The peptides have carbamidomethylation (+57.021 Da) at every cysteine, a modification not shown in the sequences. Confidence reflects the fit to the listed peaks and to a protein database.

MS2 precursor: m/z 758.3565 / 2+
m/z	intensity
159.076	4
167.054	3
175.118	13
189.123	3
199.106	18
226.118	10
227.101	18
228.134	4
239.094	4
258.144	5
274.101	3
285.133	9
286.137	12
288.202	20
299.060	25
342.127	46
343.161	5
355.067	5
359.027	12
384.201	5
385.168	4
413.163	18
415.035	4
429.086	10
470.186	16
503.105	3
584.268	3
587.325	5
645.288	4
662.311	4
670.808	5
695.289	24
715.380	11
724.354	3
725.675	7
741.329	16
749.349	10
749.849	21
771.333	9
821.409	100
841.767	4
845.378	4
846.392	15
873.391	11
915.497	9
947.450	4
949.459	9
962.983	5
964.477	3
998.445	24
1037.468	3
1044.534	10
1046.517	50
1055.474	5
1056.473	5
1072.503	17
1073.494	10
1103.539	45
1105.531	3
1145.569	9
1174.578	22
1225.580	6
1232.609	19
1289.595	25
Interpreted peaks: 821.409 = y7 | 1046.517 = y9 | 342.127 = b3 | 1103.539 = y10 | 1289.595 = y12 | 695.289 = b7 | 1174.578 = y11 | 749.849 = prec-17^2 | 288.202 = y2 | 227.101 = b2 | 199.106 = a2 | 413.163 = b4 | 470.186 = b5 | 175.118 = y1 | 226.118 = PQ internal | 749.349 = prec-18^2 | 949.459 = y8 | 385.168 = a4 | 724.354 = y6
Peptide: PEDAGPQPGSYEIR
ID confidence: 99%
Close rivals: none
PTMs: none
Calculated monoisotopic mass: 1514.7001 Da
Error: -1.1 ppm
Intensity explained: 57%
Backbone bonds with an ion: 9 of 13
Protein match: Heme-binding protein 2 (HEBP2, Q9Y5Z4)
Neutral mass: 1514.698 Da
Residues the ladder does not order: P1-E2, G9-E12

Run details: Biological source: Homo sapiens. Fragmentation was carried out by HCD.